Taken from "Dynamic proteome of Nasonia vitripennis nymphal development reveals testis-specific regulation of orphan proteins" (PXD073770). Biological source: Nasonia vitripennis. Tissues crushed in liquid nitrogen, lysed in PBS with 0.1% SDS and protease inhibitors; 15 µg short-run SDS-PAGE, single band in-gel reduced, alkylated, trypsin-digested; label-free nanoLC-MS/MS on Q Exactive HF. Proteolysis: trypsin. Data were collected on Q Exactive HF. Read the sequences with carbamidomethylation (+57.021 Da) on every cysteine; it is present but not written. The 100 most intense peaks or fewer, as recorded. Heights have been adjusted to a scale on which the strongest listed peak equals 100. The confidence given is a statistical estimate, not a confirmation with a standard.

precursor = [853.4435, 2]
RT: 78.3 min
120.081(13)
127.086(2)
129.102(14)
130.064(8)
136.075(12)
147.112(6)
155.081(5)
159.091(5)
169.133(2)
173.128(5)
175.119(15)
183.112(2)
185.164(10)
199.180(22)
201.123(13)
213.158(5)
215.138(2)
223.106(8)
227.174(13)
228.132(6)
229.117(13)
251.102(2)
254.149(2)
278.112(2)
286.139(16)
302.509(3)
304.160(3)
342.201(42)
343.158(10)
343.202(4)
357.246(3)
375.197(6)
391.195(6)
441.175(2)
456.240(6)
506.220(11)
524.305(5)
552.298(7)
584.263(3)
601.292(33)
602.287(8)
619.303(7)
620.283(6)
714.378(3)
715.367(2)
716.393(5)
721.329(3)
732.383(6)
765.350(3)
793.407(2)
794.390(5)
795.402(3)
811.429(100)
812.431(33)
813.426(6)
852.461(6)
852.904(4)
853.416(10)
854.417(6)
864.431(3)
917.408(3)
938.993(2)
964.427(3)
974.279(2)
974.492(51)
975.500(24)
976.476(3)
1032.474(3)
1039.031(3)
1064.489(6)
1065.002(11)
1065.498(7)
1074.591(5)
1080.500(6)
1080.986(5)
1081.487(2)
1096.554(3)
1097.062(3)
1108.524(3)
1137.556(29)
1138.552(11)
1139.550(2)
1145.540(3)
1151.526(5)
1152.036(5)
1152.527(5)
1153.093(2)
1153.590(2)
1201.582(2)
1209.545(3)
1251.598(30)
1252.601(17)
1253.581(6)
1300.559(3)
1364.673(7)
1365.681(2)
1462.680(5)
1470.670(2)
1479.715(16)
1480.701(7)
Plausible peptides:
1. IIDLNYYPIPEAER (almost certain, 99%)
Elemental formula: C79H120N18O24
Calculated monoisotopic mass: 1704.8723 Da
Precursor error: +0.1 ppm
Intensity explained: 63%
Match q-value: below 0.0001
Protein match: Ribonucleoside-diphosphate reductase (A0A7M7PXA7)
Species: Nasonia vitripennis
Measured neutral mass: 1704.872 Da
Order taken from the database: P10-E11
What each peak is:
136.075  immonium Y
175.119  y1
199.180  a2
201.123  int(ID-CO)
227.174  b2
228.132  int(LN)
229.117  int(ID)
278.112  int(NY)
304.160  y2
342.201  b3
343.158  int(DLN)
343.202  b3 13C
375.197  y3
391.195  int(LNY)
441.175  int(NYY)
506.220  int(DLNY)
552.298  b5-NH3
584.263  y5-NH3
601.292  y5
714.378  y6
715.367  b6-NH3
811.429  y7
812.431  y7 13C
974.492  y8
975.500  y8 13C
1137.556  y9
1138.552  y9 13C
1139.550  y9 13C2
1251.598  y10
1252.601  y10 13C
1364.673  y11
1365.681  y11 13C
1462.680  y12-NH3
1479.715  y12